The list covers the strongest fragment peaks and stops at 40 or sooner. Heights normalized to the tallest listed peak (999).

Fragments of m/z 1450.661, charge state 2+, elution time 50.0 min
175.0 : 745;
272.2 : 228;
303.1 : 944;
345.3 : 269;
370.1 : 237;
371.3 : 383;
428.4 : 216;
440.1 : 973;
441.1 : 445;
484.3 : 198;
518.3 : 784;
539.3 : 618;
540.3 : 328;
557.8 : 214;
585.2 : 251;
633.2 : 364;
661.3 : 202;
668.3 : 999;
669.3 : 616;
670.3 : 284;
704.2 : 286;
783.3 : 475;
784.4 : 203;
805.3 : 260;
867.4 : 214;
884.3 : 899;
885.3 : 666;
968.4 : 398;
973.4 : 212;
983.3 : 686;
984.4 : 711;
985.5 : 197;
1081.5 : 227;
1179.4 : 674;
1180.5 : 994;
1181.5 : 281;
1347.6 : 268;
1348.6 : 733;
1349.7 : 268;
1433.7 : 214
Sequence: VGN[Deamidated]GDTGPNTGGM[Oxidation]GAYSPAPVVTDEVHQR
ID confidence: 0.40
Alternatives: anything else (0.60)
Precursor neutral mass: 2899.307 Da
Annotation: 175.0 -> y1, 272.2 -> b3, 303.1 -> y2, 440.1 -> y3, 539.3 -> y4, 585.2 -> b7-NH3, 668.3 -> y5, 783.3 -> y6, 784.4 -> y6 isotope, 867.4 -> y7-NH3, 884.3 -> y7, 983.3 -> y8, 1179.4 -> y10, 1347.6 -> y12

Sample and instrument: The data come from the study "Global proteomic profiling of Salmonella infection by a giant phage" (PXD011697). The sample was sourced from Salmonella phage SPN3US. Sample details: material: cells; medium: M9CA medium with glucose. Proteins were cut into peptides with trypsin. The instrument used was Orbitrap Fusion Lumos. Fragments were measured at unit resolution, so match them within 0.5 m/z.